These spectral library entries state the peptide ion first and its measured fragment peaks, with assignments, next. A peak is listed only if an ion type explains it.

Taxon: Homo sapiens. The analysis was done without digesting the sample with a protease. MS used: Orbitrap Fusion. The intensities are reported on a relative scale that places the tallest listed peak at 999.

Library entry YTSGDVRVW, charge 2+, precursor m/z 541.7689
[136.076,675] = imm Y
[171.077,29] = internal TS-H2O
[189.087,69] = internal TS
[205.098,35] = y1
[237.124,244] = a2
[247.109,70] = b2-H2O
[260.088,38] = internal SGD
[265.119,48] = b2
[460.265,52] = y3
[559.337,837] = y4
[674.361,80] = y5
[731.385,161] = y6
[800.404,66] = y7-H2O
[818.415,999] = y7
[919.461,272] = y8
Certainty: 99%

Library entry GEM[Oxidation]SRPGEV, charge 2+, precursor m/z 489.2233
[112.087,34] = imm R-NH3
[118.086,132] = y1
[155.082,61] = internal PG
[159.077,343] = a2
[187.072,270] = b2
[229.118,111] = y2-H2O
[284.125,137] = internal PGE
[391.174,33] = internal M[Oxidation]SR
[401.204,258] = y4
[513.242,119] = b5-CH4SO
[557.307,137] = y5
[577.242,138] = b5
[610.298,127] = b6-CH4SO
[626.327,138] = y6-H2O
[644.339,819] = y6
[646.300,32] = a6
[674.295,131] = b6
[727.375,999] = y7-CH4SO
[773.360,36] = y7-H2O
[791.373,553] = y7
[796.362,131] = b8-CH4SO
[832.367,48] = a8
[860.358,95] = b8
Certainty: 99%

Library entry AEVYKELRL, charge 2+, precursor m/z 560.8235
[102.055,22] = imm E
[136.076,221] = imm Y
[173.092,155] = a2
[201.087,357] = b2
[300.155,86] = b3
[401.288,107] = y3
[411.249,122] = y6^2
[460.782,49] = y7^2
[530.331,341] = y4
[641.395,55] = y5-NH3
[658.424,475] = y5
[821.488,999] = y6
[920.555,420] = y7
Certainty: 99%

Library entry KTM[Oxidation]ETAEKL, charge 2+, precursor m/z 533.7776
[102.055,100] = imm E
[132.102,127] = y1
[243.171,148] = y2-NH3
[260.197,515] = y2
[302.135,82] = internal ETA
[360.122,106] = internal TM[Oxidation]E-H2O
[378.134,184] = internal TM[Oxidation]E
[449.170,78] = internal M[Oxidation]ETA
[506.230,88] = b4
[524.775,111] = precursor-H2O^2
[525.266,196] = precursor-NH3^2
[561.324,120] = y5
[589.266,146] = b5-H2O
[607.277,113] = b5
[614.318,227] = b6-CH4SO
[660.306,250] = b6-H2O
[678.313,479] = b6
[690.370,106] = y6
[743.359,883] = b7-CH4SO
[773.403,225] = y7-CH4SO
[779.363,185] = a7
[789.347,315] = b7-H2O
[807.356,999] = b7
[837.402,172] = y7
[871.454,184] = b8-CH4SO
[874.454,402] = y8-CH4SO
[935.452,118] = b8
[938.452,331] = y8
[1066.548,934] = precursor
Certainty: 99%

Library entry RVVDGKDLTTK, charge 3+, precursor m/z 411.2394
[112.087,19] = imm R-NH3
[129.102,999] = y1-H2O
[130.086,283] = y1-NH3
[147.113,263] = y1
[186.124,54] = internal GK
[228.182,118] = a2
[230.151,51] = y2-H2O
[239.151,50] = b2-NH3
[248.161,169] = y2
[256.177,129] = b2
[301.151,52] = internal DGK
[327.251,142] = a3
[349.209,171] = y3
[355.246,126] = b3
[376.707,49] = b7-H2O^2
[385.712,148] = b7^2
[452.262,52] = b4-H2O
[453.246,171] = b4-NH3
[462.295,48] = y4
[470.273,915] = b4
[499.299,44] = a5
[509.282,50] = b5-H2O
[527.296,233] = b5
[559.310,45] = y5-H2O
[577.322,296] = y5
[655.391,39] = b6
[770.418,162] = b7
Certainty: 99%